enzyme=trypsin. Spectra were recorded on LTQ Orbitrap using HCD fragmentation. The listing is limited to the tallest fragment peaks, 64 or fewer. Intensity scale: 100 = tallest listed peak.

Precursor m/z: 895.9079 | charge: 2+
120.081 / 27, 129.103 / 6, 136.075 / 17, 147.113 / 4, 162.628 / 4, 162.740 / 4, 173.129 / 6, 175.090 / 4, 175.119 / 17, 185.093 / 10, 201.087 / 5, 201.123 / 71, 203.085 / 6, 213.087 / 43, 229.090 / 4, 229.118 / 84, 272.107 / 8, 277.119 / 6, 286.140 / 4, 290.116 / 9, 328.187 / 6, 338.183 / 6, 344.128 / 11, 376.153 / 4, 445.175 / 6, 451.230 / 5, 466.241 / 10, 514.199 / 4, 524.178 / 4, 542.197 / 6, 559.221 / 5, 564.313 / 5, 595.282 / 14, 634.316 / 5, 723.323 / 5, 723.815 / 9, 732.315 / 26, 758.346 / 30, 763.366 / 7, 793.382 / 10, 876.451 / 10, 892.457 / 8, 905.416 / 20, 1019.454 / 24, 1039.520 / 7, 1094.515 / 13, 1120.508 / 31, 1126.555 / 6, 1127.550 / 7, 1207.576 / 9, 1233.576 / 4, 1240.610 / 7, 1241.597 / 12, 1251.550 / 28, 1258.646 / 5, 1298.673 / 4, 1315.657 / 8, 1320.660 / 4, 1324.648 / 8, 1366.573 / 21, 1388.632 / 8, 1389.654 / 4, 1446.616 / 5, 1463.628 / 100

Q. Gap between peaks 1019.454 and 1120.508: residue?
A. Peak-to-peak difference 101.054; matches threonine (T), residue mass 101.048.

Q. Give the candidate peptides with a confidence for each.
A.
1) DLVPDMTNFYEQYR	very strong, 99%

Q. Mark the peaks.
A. y11 at 1463.628; b2 at 229.118; a2 at 201.123; internal PD at 213.087; y8 at 1120.508; y5 at 758.346; y9 at 1251.550; imm F at 120.081; y11++ at 732.315; y7 at 1019.454; y10 at 1366.573; y6 at 905.416; imm Y at 136.075; y1 at 175.119; y4 at 595.282; internal PDM at 344.128; internal PD-CO at 185.093; y3 at 466.241; b3 at 328.187; y2 at 338.183; internal PDMT at 445.175; internal PDMTN at 559.221
Probably mixed in: AMSIM[Oxidation]NSFVNDIFER/2 at m/z 895.42, with b2 at 203.085; b3 at 290.116; y3 at 451.230; y4 at 564.313; y6 at 793.382; y7 at 892.457; y8 at 1039.520; y9 at 1126.555